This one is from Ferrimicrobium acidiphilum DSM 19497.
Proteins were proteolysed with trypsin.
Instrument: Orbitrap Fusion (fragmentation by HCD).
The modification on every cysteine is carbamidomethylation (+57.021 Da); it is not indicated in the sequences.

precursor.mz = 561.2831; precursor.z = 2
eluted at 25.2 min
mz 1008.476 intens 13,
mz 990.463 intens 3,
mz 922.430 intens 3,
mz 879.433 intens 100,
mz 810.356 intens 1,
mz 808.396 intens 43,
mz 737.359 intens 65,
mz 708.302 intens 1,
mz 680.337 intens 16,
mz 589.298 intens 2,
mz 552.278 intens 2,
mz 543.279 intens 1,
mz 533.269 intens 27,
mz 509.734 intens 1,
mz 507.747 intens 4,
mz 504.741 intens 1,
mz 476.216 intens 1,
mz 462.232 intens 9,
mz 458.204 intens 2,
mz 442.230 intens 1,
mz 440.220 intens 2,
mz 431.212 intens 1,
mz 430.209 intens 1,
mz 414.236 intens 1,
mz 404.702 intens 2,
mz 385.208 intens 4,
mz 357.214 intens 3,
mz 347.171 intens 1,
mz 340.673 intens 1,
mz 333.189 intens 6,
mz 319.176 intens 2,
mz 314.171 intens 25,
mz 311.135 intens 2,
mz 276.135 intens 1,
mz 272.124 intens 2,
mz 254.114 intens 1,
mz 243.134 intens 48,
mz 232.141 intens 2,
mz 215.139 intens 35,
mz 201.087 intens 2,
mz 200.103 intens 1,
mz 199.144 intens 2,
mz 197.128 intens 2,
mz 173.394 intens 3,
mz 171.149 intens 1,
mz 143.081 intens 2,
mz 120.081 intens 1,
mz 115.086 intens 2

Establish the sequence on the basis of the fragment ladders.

With m/z 561.2831 and charge 2+, the precursor has a neutral mass of 1120.552 Da.

Series: y; read from: C-terminus; start: water plus a proton (19.018):
y2 232.141: +213.123 = a mass that would fit G + R, or N + V
y3 333.189: +101.048 = T
y4 462.232: +129.043 = E
y5 533.269: +71.037 = A
y6 680.337: +147.068 = F
y7 737.359: +57.022 = G
y8 808.396: +71.037 = A
y9 879.433: +71.037 = A
y10 1008.476: +129.043 = E
From the end of the y ladder to the whole peptide (MH+): 113.08 = L/I

b ladder from the N-terminus, baseline proton = 1.007:
b2 243.134: +242.127 = a mass that would fit E + L/I, or K + N
b3 314.171: +71.037 = A
b4 385.208: +71.037 = A
b5 442.230: +57.022 = G
b6 589.298: +147.068 = F

Result: LEAAGFAET[gap 213.123], incomplete where a mass is shown. L stands for leucine or isoleucine, which have the same mass.

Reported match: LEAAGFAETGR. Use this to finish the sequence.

213.123 = GR (calculated 213.123)
Its calculated mass is 1120.551 Da, and the precursor gives 1120.552.

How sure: confident, 99%
Labelled peaks: 232.141 is y2 +GR; 333.189 is y3 +T; 462.232 is y4 +E; 533.269 is y5 +A; 680.337 is y6 +F; 340.673 is y6++; 737.359 is y7 +G; 808.396 is y8 +A; 404.702 is y8++; 879.433 is y9 +A; 440.220 is y9++; 1008.476 is y10 +E; 504.741 is y10++; 243.134 is b2 +LE; 314.171 is b3 +A; 385.208 is b4 +A; 442.230 is b5 +G; 589.298 is b6 +F; 431.212 is y9-H2O++; 990.463 is y10-H2O; 215.139 is a2; 357.214 is a4; 414.236 is a5; 552.278 is precursor-H2O++; 115.086 is int AA-CO; 143.081 is int AA; 200.103 is int AAG; 201.087 is int EA; 254.114 is int EAA-H2O; 272.124 is int EAA; 276.135 is int AGF; 347.171 is int AAGF; 120.081 is imm F